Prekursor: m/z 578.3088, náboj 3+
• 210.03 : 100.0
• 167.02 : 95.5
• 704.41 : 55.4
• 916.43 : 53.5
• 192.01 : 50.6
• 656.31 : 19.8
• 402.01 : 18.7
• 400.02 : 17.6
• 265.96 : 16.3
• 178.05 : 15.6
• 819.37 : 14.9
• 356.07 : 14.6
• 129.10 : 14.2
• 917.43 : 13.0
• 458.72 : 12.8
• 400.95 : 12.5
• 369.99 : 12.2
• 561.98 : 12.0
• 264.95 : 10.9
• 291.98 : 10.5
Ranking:
1) ARYLSLLPYTDRHQ | 90%
Mods: none
Theoretical neutral mass: 1731.9057 Da
Intensity explained: 27%
Cleavages seen: 4 of 13
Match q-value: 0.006
Interpreted peaks:
m/z 704.41: b6
m/z 916.43: y7
m/z 656.31: y5
m/z 819.37: y6
m/z 458.72: y7++

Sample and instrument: Cleavage enzyme: trypsin. The measurements were made on Q Exactive Plus.